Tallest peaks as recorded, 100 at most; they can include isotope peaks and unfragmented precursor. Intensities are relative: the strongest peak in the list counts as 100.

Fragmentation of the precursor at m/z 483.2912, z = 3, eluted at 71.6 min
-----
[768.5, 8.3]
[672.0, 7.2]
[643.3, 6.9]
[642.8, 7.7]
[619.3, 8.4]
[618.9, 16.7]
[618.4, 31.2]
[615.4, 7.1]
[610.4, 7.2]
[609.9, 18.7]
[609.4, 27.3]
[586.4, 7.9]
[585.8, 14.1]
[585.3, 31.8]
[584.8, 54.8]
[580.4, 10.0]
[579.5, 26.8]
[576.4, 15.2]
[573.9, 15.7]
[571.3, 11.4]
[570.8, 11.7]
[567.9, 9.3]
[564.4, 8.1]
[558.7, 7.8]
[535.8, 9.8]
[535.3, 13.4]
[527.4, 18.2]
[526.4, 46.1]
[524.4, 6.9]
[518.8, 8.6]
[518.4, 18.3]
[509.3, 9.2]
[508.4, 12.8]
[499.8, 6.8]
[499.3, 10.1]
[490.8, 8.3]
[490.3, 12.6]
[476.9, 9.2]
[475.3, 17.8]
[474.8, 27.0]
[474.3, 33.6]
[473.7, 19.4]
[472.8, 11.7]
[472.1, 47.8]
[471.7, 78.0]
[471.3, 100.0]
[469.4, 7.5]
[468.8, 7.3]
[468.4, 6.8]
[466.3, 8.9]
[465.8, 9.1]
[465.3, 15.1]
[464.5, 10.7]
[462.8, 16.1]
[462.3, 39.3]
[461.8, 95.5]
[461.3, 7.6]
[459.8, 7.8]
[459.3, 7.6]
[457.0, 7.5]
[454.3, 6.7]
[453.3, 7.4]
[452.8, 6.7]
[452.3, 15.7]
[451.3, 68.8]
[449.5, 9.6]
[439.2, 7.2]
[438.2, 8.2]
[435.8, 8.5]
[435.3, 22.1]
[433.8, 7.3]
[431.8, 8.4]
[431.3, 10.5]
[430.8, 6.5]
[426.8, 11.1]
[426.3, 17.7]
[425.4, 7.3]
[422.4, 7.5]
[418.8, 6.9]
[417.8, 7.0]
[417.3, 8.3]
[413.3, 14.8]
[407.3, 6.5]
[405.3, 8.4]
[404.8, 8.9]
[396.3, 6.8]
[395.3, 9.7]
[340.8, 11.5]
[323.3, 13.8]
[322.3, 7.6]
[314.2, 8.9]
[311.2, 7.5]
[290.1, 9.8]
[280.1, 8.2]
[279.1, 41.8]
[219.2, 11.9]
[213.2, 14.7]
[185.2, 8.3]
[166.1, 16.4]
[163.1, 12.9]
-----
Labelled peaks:
y1 +K[+304.2054]: 451.3
y2 +Q: 579.5
y5++ +NQT: 461.8
y6++ +I: 518.4
y7++ +V: 567.9
y8++ +T: 618.4
b2 +VL: 213.2
b3 +T: 314.2
b4 +V: 413.3
b5 +I: 526.4
b7 +NQ: 768.5
b8++ +T: 435.3
b9++ +Q: 499.3
b4-H2O: 395.3
a2: 185.2
y1 M+1: 452.3
b5 M+1: 527.4
y2 M+1: 580.4
Best candidate: VLTVINQTQK[+304.2054]
Estimated confidence: very high, 99%
Mods: an iTRAQ 8-plex tag on K10
Mass error: -13.5 ppm
Intensity explained: 27%
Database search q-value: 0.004
Residues whose order the peaks leave open: V1-L2, N6-Q7

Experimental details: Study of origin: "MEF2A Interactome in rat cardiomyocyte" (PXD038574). The sample comes from Rattus norvegicus. Conditions of this sample: strain: Sprague Dawley; material: primary neonatal cardiomyocytes; treatment: anti-Flag immunoprecipitation; medium: DMEM/F12 with 10% fetal bovine serum; mixed conditions: 3 Flag-MEF2A transfected and 3 non-transfected control IPs. Proteins were subjected to digestion with trypsin. Instrument: Orbitrap Fusion; fragmentation: CID. Fragments were measured at unit resolution, so match them within 0.5 m/z.